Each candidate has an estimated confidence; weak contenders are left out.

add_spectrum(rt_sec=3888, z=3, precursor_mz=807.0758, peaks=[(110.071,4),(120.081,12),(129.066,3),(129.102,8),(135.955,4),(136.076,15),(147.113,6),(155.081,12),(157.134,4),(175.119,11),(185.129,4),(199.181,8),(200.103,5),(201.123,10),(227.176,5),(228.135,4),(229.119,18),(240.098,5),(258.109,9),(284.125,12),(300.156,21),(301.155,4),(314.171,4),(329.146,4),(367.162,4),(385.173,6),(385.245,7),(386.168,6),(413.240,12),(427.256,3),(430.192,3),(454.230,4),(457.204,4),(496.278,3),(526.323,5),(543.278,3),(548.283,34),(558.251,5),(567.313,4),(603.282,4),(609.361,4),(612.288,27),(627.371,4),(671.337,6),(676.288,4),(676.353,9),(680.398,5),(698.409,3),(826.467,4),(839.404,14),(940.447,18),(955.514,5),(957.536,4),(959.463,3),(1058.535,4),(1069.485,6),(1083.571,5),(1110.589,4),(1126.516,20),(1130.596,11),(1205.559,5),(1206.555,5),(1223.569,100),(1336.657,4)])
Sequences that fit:
1. VEAILTAQEQIPGETYQPFER | 0.99
Monoisotopic mass: 2418.2067 Da
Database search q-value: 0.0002
Order taken from the database: V1-E2, G13-E14, Y16-Q17, P18-E20
Labelled peaks: 120.081: imm. F, 136.076: imm. Y, 155.081: int PG, 157.134: int AI-CO, 175.119: y1, 185.129: int AI, 199.181: int IL-CO, 200.103: int AQ, 201.123: a2, 227.176: int IL, 229.119: b2, 240.098: int QE-H2O, 258.109: int QE, 284.125: int PGE, 300.156: b3, 314.171: int EAI, 329.146: int AQE, 385.173: int PGET, 385.245: a4, 386.168: int QEQ, 413.240: b4, 427.256: int EAIL, 430.192: int TAQE, 457.204: int AQEQ, 526.323: b5, 548.283: y4, 603.282: y10-H2O^2, 609.361: b6-H2O, 612.288: y10^2, 627.371: b6, 680.398: b7-H2O, 698.409: b7, 826.467: b8, 839.404: y6, 940.447: y7, 955.514: b9, 1083.571: b10, 1126.516: y9, 1205.559: y10-H2O, 1206.555: y10-H2O M+1, 1223.569: y10, 1336.657: y11

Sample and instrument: The proteins were cleaved with trypsin. Instrument used: Orbitrap Exploris 480. Fragmentation used: HCD.